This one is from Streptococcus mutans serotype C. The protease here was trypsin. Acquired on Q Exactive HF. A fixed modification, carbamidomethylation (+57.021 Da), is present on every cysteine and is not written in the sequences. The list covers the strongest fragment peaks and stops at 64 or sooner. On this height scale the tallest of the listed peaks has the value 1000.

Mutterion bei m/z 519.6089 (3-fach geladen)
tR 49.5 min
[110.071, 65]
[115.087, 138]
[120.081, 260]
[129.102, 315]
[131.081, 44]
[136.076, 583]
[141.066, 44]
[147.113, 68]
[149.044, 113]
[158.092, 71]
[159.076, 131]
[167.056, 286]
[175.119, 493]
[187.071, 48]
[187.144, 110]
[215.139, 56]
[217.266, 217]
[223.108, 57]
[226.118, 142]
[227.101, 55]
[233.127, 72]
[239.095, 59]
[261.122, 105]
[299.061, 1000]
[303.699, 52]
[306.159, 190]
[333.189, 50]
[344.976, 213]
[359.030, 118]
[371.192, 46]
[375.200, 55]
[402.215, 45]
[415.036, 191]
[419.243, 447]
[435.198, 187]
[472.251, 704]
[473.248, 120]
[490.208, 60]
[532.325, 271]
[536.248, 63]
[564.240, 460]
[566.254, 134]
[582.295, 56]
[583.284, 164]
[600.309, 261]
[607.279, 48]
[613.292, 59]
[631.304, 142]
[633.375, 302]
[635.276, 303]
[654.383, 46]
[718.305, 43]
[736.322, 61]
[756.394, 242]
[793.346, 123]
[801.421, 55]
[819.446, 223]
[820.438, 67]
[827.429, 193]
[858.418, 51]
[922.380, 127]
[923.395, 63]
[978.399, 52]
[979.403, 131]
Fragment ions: 175.12 y1 +R | 375.20 y3 +AE | 472.25 y4 +P | 600.31 y5 +Q | 756.39 y7 +GV | 827.43 y8 +A | 371.19 b3 +QIE | 631.30 b5 +PY | 801.42 b7 +VA | 158.09 y1-NH3 | 582.30 y5-H2O | 583.28 y5-NH3 | 613.29 b5-H2O | 136.08 Y immonium
Hits:
#1 QIEPYVAGVQPAER	99%
Modifications: none
Molecular formula: C69H109N19O22
Calculated monoisotopic mass: 1555.7995 Da
Backbone bonds with an ion: 8 of 13
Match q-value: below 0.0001
Source protein: Histidinol-phosphate aminotransferase (hisC, Q8DTQ4)
Protein positions: 7-20
Species: Streptococcus mutans
Residues the ladder does not order: Q1-E3, P4-Y5, G8-V9, A12-E13
Probable co-eluting peptide: RYDEATGETLLMR/3 at m/z 518.92, with 306.16 y2 | 419.24 y3 | 435.20 b3 | 532.33 y4 | 564.24 b4 | 633.38 y5 | 635.28 b5 | 736.32 b6 | 793.35 b7